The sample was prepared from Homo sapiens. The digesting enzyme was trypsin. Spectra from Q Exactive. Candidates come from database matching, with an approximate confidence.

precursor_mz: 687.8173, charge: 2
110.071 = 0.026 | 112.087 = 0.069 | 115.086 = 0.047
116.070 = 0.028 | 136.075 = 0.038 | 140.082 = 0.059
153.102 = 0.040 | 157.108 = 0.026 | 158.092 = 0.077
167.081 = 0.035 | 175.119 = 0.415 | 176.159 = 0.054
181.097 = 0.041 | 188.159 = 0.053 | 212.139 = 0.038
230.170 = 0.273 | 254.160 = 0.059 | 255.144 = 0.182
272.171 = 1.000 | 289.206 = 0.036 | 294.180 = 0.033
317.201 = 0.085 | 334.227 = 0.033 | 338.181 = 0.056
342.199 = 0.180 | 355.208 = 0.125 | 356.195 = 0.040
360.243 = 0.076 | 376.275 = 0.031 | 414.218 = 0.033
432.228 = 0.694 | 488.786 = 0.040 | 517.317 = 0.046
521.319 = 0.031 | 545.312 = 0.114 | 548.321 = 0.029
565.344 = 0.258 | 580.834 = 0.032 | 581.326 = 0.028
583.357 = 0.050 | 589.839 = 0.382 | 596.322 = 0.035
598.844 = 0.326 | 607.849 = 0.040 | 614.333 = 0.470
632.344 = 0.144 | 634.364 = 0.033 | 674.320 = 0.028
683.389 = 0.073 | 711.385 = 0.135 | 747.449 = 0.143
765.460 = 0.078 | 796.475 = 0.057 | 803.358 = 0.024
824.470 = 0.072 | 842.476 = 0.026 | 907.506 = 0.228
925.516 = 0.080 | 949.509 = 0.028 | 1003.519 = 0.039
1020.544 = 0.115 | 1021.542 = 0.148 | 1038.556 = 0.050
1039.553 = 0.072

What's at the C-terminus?
R, arginine.

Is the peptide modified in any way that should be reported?
Yes, namely a TMT 6/10/11-plex tag on the N-terminus, phosphorylation on S4 and phosphorylation on T7.

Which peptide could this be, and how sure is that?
{"[+229.1629]-SDIS[+79.9663]PLT[+79.9663]PR": "very strong"}

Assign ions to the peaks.
175.119 is y1+; 272.171 is y2+; 317.201 is b1+; 432.228 is b2+; 545.312 is b3+; 157.108 is y1-H2O+; 158.092 is y1-NH3+; 254.160 is y2-H2O+; 255.144 is y2-NH3+; 355.208 is y3-H3PO4+; 565.344 is y5-H3PO4+; 414.218 is b2-H2O+; 614.333 is b4-H3PO4+; 711.385 is b5-H3PO4+; 824.470 is b6-H3PO4+; 289.206 is a1+; 517.317 is a3+; 112.087 is imm(R-NH3); 230.170 is whole tag

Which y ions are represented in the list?
y1 and y2.

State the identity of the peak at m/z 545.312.
m/z: 545.312 | Ion: b3+ | Description: the first 3 residues (SDI), charge 1+

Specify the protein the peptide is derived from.
Microtubule-associated protein 1B (MAP1B, P46821), residues 1782 to 1790.